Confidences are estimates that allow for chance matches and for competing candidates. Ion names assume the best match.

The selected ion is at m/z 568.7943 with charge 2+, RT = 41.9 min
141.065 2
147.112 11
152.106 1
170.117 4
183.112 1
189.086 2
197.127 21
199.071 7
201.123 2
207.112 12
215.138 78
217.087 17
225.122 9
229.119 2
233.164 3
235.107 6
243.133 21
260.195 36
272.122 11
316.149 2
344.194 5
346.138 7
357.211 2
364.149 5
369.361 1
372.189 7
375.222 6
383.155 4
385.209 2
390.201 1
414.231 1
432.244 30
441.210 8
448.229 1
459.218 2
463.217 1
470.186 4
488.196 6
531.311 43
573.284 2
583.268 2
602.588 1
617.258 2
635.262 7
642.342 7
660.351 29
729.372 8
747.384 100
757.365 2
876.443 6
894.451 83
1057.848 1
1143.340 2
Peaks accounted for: y(1) +K (147.112), y(2) +L (260.195), y(3) +D (375.222), y(4) +G (432.244), y(5) +V (531.311), y(6) +E (660.351), y(7) +S (747.384), y(8) +F (894.451), b(2) +EL (243.133), b(3) +F (390.201), y(3)-18 (357.211), y(4)-18 (414.231), y(6)-18 (642.342), y(7)-18 (729.372), y(8)-18 (876.443), b(2)-18 (225.122), b(3)-18 (372.189), b(4)-18 (459.218), a(2) (215.138), int. EV-28 (201.123), int. FS-28 (207.112), int. EV (229.119), int. FS (235.107), int. VGD (272.122), int. SEV (316.149), int. FSE-18 (346.138), int. FSE (364.149), int. VGDL (385.209), int. FSEV (463.217)
Best candidate: ELFSEVGDLK, high
Molecular formula: C51H81N11O18
Error: -1.8 ppm
Share of listed intensity explained: 83%
Backbone bonds with an ion: 8 of 9

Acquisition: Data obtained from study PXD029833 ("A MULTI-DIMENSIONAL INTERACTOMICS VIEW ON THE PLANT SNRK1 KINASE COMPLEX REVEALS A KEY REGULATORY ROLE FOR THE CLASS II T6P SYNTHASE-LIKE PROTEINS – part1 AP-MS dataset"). Sample species: Arabidopsis thaliana. Proteins were proteolysed with trypsin.